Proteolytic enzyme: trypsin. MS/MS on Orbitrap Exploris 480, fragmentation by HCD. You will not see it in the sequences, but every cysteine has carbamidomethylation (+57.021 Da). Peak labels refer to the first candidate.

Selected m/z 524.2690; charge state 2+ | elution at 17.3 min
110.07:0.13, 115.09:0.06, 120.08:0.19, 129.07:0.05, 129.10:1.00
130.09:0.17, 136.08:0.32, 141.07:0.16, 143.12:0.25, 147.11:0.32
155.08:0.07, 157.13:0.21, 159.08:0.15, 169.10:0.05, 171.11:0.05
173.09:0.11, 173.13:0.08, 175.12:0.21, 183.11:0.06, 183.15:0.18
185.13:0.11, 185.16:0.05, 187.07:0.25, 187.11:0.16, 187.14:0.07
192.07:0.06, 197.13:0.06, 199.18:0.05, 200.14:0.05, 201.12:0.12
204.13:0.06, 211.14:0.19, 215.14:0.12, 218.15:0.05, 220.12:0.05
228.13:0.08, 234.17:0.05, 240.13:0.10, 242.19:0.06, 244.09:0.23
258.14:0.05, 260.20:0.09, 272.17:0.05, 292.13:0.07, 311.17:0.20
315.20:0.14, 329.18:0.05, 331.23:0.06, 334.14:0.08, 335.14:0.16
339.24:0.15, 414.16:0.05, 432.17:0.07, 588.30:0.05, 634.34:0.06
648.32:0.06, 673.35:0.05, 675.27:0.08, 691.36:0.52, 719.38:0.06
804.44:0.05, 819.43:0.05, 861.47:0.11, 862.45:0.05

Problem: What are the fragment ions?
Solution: y1 (147.11), y2 (260.20), y3 (331.23), y6 (634.34), y7 (691.36), y8 (804.44), y9 (861.47), b2 (187.07), b3 (244.09), y1-H2O (129.10), y1-NH3 (130.09), y2-H2O (242.19), y7-H2O (673.35), a2 (159.08), internal GIG (228.13), internal IGS-H2O (240.13), internal IGS (258.14)

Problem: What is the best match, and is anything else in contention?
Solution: ADGIGSTDAIK
Confidence: very strong, 99%

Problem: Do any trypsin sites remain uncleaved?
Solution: No.

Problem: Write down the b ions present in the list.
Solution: b2 and b3.